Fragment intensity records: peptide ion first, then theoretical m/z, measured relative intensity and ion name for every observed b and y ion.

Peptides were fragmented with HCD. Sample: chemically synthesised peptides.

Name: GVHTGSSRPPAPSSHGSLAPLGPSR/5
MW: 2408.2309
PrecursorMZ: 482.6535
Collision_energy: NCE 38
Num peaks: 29
157.097 32 b2
175.119 161 y1
180.106 90 y3^2+
208.616 10 y4^2+
262.151 115 y2
265.158 14 y5^2+
294.156 19 b3
313.685 140 y6^2+
359.204 219 y3
391.699 60 b8^2+
395.204 18 b4
416.225 999 y4
440.221 63 b14^3+
440.225 63 b9^2+
485.908 160 b15^3+
504.915 431 b16^3+
524.270 98 b11^2+
529.309 411 y5
533.926 697 b17^3+
571.620 109 b18^3+
595.299 25 b19^3+
616.313 93 b13^2+
626.362 430 y6
659.829 248 b14^2+
697.399 52 y7
728.358 27 b15^2+
756.869 42 b16^2+
800.385 67 b17^2+
810.483 20 y8

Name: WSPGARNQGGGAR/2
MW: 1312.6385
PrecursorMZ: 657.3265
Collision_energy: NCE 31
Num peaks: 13
175.119 521 y1
274.119 256 b2
417.220 114 y5
520.771 999 y11^2+
545.279 98 y6
564.287 238 y12^2+
655.331 57 b6
659.322 264 y7
769.374 52 b7
897.433 73 b8
1040.534 73 y11
1068.497 76 b11
1139.534 271 b12

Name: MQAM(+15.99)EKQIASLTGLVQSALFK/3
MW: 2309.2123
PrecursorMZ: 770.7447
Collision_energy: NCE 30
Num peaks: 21
147.113 125 y1
260.106 296 b2
294.181 256 y2
331.143 90 b3
407.265 93 y3
478.302 78 y4
488.733 97 b8^2+
565.334 239 y5
567.768 135 b10^2+
624.310 66 b11^2+
674.834 93 b12^2+
693.393 530 y6
792.461 688 y7
863.375 82 b7
905.545 120 y8
962.567 999 y9
976.459 79 b8
1063.615 767 y10
1134.528 111 b10
1176.699 84 y11
1263.731 98 y12

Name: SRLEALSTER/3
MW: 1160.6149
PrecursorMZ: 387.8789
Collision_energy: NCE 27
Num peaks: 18
175.119 160 y1
203.108 22 y3^2+
243.637 37 b4^2+
244.140 43 b2
246.624 40 y4^2+
279.156 24 b5^2+
303.166 10 y5^2+
304.162 100 y2
357.224 72 b3
379.214 31 b7^2+
405.209 262 y3
486.267 376 b4
492.241 999 y4
557.304 984 b5
605.325 76 y5
670.388 131 b6
676.362 27 y6
757.420 12 b7

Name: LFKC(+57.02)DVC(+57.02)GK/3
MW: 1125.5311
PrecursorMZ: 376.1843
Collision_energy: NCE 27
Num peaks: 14
147.113 198 y1
204.134 137 y2
261.160 24 b2
332.660 18 b5^2+
364.165 388 y3
369.649 15 y6^2+
433.697 685 y7^2+
463.233 158 y4
507.231 853 y8^2+
549.285 10 b4
578.260 171 y5
664.312 61 b5
738.291 999 y6
866.386 76 y7

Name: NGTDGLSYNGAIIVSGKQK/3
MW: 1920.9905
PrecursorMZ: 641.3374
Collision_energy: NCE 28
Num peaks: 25
147.113 41 y1
172.072 238 b2
273.119 97 b3
275.171 44 y2
380.240 78 y7^2+
388.146 37 b4
436.782 42 y8^2+
460.288 107 y4
547.320 336 y5
557.833 108 y11^2+
639.364 222 y12^2+
646.388 437 y6
682.880 999 y13^2+
739.422 218 y14^2+
759.472 492 y7
767.933 490 y15^2+
825.446 676 y16^2+
872.556 251 y8
875.970 238 y17^2+
904.481 102 y18^2+
1000.615 133 y10
1050.449 38 b11
1114.658 93 y11
1163.533 28 b12
1277.721 35 y12

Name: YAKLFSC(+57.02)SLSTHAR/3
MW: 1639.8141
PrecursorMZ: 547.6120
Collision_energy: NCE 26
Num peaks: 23
175.119 136 y1
235.108 74 b2
242.635 56 y4^2+
246.156 41 y2
286.151 192 y5^2+
363.203 48 b3
383.215 209 y3
386.209 56 y7^2+
435.713 57 b7^2+
476.287 184 b4
479.229 64 b8^2+
484.263 297 y4
509.740 186 y9^2+
571.295 999 y5
583.275 527 y10^2+
623.355 48 b5
639.817 713 y11^2+
684.379 232 y6
698.340 51 b12^2+
703.864 543 y12^2+
739.383 202 y13^2+
771.411 295 y7
957.450 251 b8

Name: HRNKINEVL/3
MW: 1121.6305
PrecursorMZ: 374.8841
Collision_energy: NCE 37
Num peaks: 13
132.102 999 y1
204.609 49 b3^2+
268.656 292 b4^2+
294.167 251 b2
325.198 166 b5^2+
360.213 45 y3
382.220 349 b6^2+
408.210 355 b3
446.741 165 b7^2+
474.256 86 y4
536.305 385 b4
649.389 133 b5
763.432 110 b6

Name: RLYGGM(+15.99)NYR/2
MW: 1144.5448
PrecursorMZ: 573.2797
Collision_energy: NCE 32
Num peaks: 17
175.119 999 y1
270.192 211 b2
338.182 201 y2
347.671 62 b6^2+
404.692 47 b7^2+
433.256 258 b3
438.687 19 y7^2+
452.225 194 y3
486.224 34 b8^2+
490.277 120 b4
547.299 383 b5
694.334 186 b6
713.304 100 y6
808.377 305 b7
876.367 182 y7
971.440 123 b8
989.451 217 y8

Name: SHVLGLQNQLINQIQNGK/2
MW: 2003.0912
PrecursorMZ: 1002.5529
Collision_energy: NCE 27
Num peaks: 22
225.098 636 b2
318.177 384 y3
324.167 999 b3
437.251 204 b4
446.236 378 y4
494.272 410 b5
559.320 175 y5
602.346 141 b11^2+
607.356 276 b6
735.415 303 b7
801.421 490 y7
914.505 250 y8
977.516 200 b9
1027.589 153 y9
1090.600 233 b10
1203.684 280 b11
1269.691 306 y11
1397.750 228 y12
1558.870 198 b14
1567.855 317 y14
1680.939 267 y15
1686.929 172 b15

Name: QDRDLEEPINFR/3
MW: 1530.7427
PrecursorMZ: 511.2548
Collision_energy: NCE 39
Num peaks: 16
175.119 224 y1
258.114 35 b4^2+
322.187 111 y2
323.687 152 y5^2+
400.194 46 b3
436.230 552 y3
515.221 264 b4
549.314 448 y4
628.305 141 b5
644.836 12 y10^2+
646.367 999 y5
702.349 15 y11^2+
757.348 356 b6
775.410 89 y6
886.390 164 b7
904.452 13 y7

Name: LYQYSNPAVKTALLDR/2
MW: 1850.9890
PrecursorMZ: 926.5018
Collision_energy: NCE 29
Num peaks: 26
175.119 217 y1
277.155 189 b2
290.146 54 y2
403.230 73 y3
405.213 481 b3
516.314 71 y4
542.330 105 y10^2+
568.277 97 b4
587.351 95 y5
599.351 77 y11^2+
642.867 82 y12^2+
655.309 41 b5
688.399 209 y6
724.399 178 y13^2+
769.352 62 b6
788.428 360 y14^2+
816.494 309 y7
869.960 187 y15^2+
915.562 125 y8
986.599 102 y9
1083.652 999 y10
1197.695 266 y11
1284.727 380 y12
1447.790 225 y13
1575.849 47 y14
1677.885 15 b15

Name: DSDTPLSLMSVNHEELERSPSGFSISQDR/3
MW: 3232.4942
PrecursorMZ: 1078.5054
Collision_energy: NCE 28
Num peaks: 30
175.119 999 y1
203.066 289 b2
318.093 761 b3
419.141 988 b4
505.237 68 y4
516.194 184 b5
618.321 61 y5
629.278 166 b6
668.834 80 y12^2+
705.353 57 y6
716.310 166 b7
733.355 69 y13^2+
829.394 141 b8
854.418 197 y15^2+
909.442 66 y8
918.940 116 y16^2+
960.434 57 b9
987.469 272 y17^2+
1027.478 85 b18^2+
1044.491 384 y18^2+
1070.994 142 b19^2+
1093.527 199 y10
1094.025 227 y19^2+
1119.521 51 b20^2+
1137.541 598 y20^2+
1180.559 88 y11
1303.119 312 y23^2+
1336.660 64 y12
1359.661 75 y24^2+
1408.188 190 y25^2+

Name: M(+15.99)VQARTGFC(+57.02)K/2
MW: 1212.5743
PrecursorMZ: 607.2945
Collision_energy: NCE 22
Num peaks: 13
147.113 951 y1
247.111 698 b2
307.143 732 y2
375.170 268 b3
454.212 181 y3
484.243 378 y8^2+
533.777 975 y9^2+
602.308 537 b5
612.281 276 y5
839.419 676 y7
907.445 966 b8
967.478 999 y8
1067.476 744 b9